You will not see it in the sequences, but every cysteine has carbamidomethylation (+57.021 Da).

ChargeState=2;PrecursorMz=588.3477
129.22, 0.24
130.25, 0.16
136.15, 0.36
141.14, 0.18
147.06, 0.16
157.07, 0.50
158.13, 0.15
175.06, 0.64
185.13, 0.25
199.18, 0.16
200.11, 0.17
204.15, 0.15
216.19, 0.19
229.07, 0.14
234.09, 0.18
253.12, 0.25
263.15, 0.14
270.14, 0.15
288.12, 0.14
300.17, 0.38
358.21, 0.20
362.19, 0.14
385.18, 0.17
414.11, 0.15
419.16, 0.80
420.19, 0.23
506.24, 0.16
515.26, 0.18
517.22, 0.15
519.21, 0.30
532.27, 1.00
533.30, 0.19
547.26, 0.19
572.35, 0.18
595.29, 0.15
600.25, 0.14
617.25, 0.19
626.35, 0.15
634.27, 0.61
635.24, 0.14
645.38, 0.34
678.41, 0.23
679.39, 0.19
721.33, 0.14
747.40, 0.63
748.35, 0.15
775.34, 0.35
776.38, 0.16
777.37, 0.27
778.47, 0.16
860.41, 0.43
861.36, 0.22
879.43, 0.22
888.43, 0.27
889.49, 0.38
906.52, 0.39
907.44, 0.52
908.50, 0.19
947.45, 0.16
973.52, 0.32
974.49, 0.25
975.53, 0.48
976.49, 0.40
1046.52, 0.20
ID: LREVYNLIR (firm)
Mods: none
Calculated mass: 1174.6822 Da
Error: -1.2 ppm
Intensity explained: 29%
Bond coverage: 8 of 8
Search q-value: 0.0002
Measured neutral mass: 1174.681 Da
Assignments: 532.27 (y8++); 175.06 (y1); 157.07 (y1-H2O); 906.52 (y7); 136.15 (imm Y); 775.34 (b6); 777.37 (y6); 888.43 (b7); 253.12 (b2-NH3); 678.41 (y5); 515.26 (y4); 776.38 (b6 isotope); 778.47 (y6 isotope); 270.14 (b2); 288.12 (y2)

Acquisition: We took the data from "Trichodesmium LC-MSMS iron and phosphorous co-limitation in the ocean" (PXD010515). Species of origin: Trichodesmium erythraeum IMS101. Conditions of this sample: strain: IMS101. Enzyme used for proteolysis: trypsin. Acquired on Orbitrap Fusion. Low-resolution MS/MS; allow 0.5 m/z on fragment masses.